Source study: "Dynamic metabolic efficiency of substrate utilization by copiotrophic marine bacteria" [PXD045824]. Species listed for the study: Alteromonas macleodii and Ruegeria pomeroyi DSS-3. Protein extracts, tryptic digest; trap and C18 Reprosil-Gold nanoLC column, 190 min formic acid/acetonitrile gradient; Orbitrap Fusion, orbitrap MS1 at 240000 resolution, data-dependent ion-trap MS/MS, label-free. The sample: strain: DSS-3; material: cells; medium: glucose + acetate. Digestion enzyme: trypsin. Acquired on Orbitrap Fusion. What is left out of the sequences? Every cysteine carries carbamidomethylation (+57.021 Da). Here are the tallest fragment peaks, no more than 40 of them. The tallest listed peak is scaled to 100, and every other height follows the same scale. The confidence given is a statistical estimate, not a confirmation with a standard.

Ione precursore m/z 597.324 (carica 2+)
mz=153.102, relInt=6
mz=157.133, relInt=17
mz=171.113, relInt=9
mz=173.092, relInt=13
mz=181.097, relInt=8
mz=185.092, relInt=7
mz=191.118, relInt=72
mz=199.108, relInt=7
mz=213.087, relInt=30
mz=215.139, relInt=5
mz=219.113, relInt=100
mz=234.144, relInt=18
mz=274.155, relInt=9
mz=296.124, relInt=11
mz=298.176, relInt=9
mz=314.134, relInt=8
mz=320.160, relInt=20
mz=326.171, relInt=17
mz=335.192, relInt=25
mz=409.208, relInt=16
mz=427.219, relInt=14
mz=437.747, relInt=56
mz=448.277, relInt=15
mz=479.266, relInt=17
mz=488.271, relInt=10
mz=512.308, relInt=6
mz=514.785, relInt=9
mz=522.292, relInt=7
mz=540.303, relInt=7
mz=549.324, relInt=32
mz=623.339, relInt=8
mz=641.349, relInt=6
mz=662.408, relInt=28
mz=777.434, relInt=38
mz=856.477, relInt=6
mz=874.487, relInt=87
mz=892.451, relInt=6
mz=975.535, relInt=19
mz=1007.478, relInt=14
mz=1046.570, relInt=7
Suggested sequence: FATPDITLTSK
ID confidence: 0.99
Other candidates: -
Molecular formula: C54H88N12O18
Calculated monoisotopic mass: 1192.6340 Da
Explained intensity: 88%
Bond coverage: 9 of 10
Neutral mass: 1192.633 Da
Annotated peaks:
171.113	internal TP-CO
173.092	internal AT
181.097	internal TP-H2O
185.092	internal PD-CO
191.118	a2
199.108	internal TP
213.087	internal PD
215.139	internal IT
219.113	b2
234.144	y2
296.124	internal TPD-H2O
314.134	internal TPD
320.160	b3
326.171	internal PDI
335.192	y3
427.219	internal TPDI
437.747	y8++
448.277	y4
479.266	y9-H2O++
488.271	y9++
514.785	y10-H2O++
540.303	internal PDITL
549.324	y5
641.349	internal PDITLT
662.408	y6
777.434	y7
856.477	y8-H2O
874.487	y8
975.535	y9
1046.570	y10